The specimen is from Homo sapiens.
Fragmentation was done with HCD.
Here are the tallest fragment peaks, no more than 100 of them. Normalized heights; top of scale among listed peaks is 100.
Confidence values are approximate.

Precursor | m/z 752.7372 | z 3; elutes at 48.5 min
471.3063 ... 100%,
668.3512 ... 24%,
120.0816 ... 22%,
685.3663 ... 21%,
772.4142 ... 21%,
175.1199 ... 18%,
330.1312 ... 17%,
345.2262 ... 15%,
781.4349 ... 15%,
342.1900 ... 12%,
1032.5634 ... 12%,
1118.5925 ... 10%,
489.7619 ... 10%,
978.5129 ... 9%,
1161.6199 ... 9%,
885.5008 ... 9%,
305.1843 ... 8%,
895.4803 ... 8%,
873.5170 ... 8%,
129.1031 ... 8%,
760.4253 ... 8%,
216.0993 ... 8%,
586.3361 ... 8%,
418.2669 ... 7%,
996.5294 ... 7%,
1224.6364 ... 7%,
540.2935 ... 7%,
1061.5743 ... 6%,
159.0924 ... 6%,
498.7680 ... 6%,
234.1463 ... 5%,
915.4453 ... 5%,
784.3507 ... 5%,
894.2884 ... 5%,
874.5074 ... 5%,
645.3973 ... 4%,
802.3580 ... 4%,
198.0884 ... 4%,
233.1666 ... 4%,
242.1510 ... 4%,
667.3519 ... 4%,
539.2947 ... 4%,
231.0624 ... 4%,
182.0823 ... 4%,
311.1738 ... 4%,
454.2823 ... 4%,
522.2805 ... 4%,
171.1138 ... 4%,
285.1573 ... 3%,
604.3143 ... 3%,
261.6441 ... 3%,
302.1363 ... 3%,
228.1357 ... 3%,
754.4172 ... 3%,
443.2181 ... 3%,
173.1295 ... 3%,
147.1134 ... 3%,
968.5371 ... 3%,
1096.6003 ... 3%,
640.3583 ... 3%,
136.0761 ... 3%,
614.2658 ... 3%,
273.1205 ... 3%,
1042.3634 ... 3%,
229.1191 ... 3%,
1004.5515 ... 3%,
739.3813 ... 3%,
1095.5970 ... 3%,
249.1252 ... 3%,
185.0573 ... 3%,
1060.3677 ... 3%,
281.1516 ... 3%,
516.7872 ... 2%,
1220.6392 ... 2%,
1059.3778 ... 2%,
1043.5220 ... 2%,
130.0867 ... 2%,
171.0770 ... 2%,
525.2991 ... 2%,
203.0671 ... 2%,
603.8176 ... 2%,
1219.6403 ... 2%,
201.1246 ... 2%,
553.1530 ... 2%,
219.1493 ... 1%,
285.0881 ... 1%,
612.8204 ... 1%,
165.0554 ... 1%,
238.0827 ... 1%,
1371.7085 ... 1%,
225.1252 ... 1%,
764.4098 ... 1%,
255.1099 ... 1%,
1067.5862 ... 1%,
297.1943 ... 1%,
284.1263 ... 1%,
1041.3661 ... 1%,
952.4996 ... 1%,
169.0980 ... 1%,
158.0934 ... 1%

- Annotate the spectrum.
  175.12 is y1 +R | 471.31 is y4 +PAK | 586.34 is y5 +D | 772.41 is y6 +W | 885.50 is y7 +L | 1032.56 is y8 +F | 516.79 is y8 2+ | 1161.62 is y9 +E | 342.19 is b3 +RAN | 540.29 is b5 +PT | 668.35 is b6 +Q | 781.43 is b7 +L | 895.48 is b8 +N | 996.53 is b9 +T | 498.77 is b9 2+ | 1095.60 is b10 +V | 1224.64 is b11 +E | 612.82 is b11 2+ | 1371.71 is b12 +F | 158.09 is y1-NH3 | 454.28 is y4-NH3 | 285.16 is y5-NH3 2+ | 522.28 is b5-H2O | 261.64 is b5-H2O 2+ | 764.41 is b7-NH3 | 978.51 is b9-H2O | 489.76 is b9-H2O 2+ | 539.29 is b10-H2O 2+ | 603.82 is b11-H2O 2+ | 604.31 is b11-NH3 2+ | 640.36 is a6 | 968.54 is a9 | 169.10 is internal-PA | 173.13 is internal-TV-CO | 198.09 is internal-NT-H2O | 201.12 is internal-TV | 216.10 is internal-NT | 228.14 is internal-LN | 229.12 is internal-VE | 242.15 is internal-QL | 284.13 is internal-DPA | 297.19 is internal-PAK | 120.08 is F immonium | 159.09 is W immonium | 1096.60 is b10 M+1

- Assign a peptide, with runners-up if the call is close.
  1) RANPTQLNTVEFLWDPAKR, firm

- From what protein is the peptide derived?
  Alpha-globin transcription factor CP2 (TFCP2, Q12800), residues 164 to 182.

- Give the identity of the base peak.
  m/z 471.3063 is assigned as y4, that is, the last 4 residues (PAKR), charge 1+.

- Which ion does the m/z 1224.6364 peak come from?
  At m/z 1224.6364 the ion is b11, which denotes the first 11 residues (RANPTQLNTVE), charge 1+.